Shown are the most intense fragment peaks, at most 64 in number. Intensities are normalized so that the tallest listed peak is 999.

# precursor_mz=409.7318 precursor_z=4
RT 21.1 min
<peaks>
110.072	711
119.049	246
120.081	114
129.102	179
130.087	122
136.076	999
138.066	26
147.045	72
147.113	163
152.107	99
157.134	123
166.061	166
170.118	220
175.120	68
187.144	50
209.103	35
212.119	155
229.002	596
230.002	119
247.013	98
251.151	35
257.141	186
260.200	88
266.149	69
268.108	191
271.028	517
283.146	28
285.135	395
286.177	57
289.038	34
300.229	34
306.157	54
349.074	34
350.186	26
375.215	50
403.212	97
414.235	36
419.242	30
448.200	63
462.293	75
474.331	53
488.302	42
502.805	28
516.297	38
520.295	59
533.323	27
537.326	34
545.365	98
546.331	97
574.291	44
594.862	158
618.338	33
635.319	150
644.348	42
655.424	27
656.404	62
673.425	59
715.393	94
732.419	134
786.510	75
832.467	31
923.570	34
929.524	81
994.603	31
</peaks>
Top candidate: YFHPPAHLQAK(+86.04)IK (90%)
Modifications: hydroxyisobutyrylation on K11
Theoretical neutral mass: 1634.8933 Da
Matched intensity: 45%
Bond coverage: 10 of 12
Peaks accounted for:
<peaks>
110.072	711 (immonium H)
119.049	246 (?)
120.081	114 (immonium F)
129.102	179 (y(1)-H2O)
130.087	122 (y(1)-NH3)
136.076	999 (immonium Y)
138.066	26 (?)
147.045	72 (?)
147.113	163 (y(1))
152.107	99 (?)
157.134	123 (?)
166.061	166 (?)
170.118	220 (?)
175.120	68 (?)
187.144	50 (?)
209.103	35 (?)
212.119	155 (?)
229.002	596 (?)
230.002	119 (?)
247.013	98 (?)
251.151	35 (?)
257.141	186 (?)
260.200	88 (y(2))
266.149	69 (int PPA)
268.108	191 (?)
271.028	517 (?)
283.146	28 (a(2))
285.135	395 (?)
286.177	57 (?)
289.038	34 (?)
300.229	34 (?)
306.157	54 (int PAH)
349.074	34 (?)
350.186	26 (?)
375.215	50 (?)
403.212	97 (int HPPA)
414.235	36 (int QAK(+86.04))
419.242	30 (int PAHL)
448.200	63 (b(3))
462.293	75 (y(7)^2)
474.331	53 (y(3))
488.302	42 (?)
502.805	28 (?)
516.297	38 (int PPAHL)
520.295	59 (?)
533.323	27 (?)
537.326	34 (?)
545.365	98 (y(4))
546.331	97 (y(9)^2)
574.291	44 (?)
594.862	158 (y(10)^2)
618.338	33 (int PAHLQA)
635.319	150 (?)
644.348	42 (?)
655.424	27 (?)
656.404	62 (y(5)-NH3)
673.425	59 (y(5))
715.393	94 (?)
732.419	134 (?)
786.510	75 (y(6))
832.467	31 (?)
923.570	34 (y(7))
929.524	81 (?)
994.603	31 (y(8))
</peaks>

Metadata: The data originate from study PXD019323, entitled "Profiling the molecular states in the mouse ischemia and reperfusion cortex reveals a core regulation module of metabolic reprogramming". Origin (species): Mus musculus. Protein cleavage by trypsin. Spectra were recorded on Q Exactive Plus using HCD fragmentation.